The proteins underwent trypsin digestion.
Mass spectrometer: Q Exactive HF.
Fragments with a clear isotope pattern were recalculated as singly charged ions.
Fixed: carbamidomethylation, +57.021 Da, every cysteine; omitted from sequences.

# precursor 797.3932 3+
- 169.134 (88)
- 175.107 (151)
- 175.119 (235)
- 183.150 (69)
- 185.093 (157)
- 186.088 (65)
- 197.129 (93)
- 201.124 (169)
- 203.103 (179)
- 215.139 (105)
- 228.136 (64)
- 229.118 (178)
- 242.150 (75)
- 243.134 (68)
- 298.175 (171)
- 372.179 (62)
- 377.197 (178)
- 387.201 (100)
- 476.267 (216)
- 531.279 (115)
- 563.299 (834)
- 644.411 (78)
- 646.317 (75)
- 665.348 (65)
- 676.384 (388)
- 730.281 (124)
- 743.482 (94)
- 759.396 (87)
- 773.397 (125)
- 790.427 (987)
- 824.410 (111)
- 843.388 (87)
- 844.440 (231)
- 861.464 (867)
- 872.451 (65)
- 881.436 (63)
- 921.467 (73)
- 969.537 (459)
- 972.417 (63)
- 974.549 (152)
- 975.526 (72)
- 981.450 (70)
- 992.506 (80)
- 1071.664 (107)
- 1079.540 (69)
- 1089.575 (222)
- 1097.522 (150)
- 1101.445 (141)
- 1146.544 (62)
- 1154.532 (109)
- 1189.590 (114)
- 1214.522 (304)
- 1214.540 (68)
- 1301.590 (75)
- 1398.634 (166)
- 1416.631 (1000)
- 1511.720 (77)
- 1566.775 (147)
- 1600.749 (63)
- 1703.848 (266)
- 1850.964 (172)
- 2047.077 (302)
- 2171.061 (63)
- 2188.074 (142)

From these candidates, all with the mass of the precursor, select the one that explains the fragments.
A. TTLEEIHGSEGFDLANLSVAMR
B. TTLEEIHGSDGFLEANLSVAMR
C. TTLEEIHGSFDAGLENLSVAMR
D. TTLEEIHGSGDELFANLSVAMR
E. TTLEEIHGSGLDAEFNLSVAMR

TTLEEIHGSEGFDLANLSVAMR, option A. Matched b and y ion counts: 19 for A, 14 for B, 15 for C, 14 for D and 13 for E.

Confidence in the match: firm
Explained peaks: b13 = 1416.631 | y7 = 790.427 | y8 = 861.464 | y5 = 563.299 | y6 = 676.384 | y1 = 175.119 | y8-NH3 = 844.440 | y10 = 1089.575 | y4 = 476.267 | b2 = 203.103 | y3 = 377.197 | internal DL = 229.118 | b3-H2O = 298.175 | internal LS = 201.124 | b13-H2O = 1398.634 | b2-H2O = 185.093 | y9 = 974.549 | a2 = 175.107 | b10 = 1097.522 | y15 = 1566.775 | y20 = 2188.074 | y7-NH3 = 773.397 | b7 = 824.410 | b11 = 1154.532 | internal TL = 215.139 | y7-NH3(2+) = 387.201 | internal TL-H2O = 197.129 | b14-H2O = 1511.720 | b12 = 1301.590 | internal LE = 243.134 | internal AN = 186.088 | internal NL = 228.136 | b8 = 881.436 | y20-NH3 = 2171.061 | b15 = 1600.749 | internal LEE = 372.179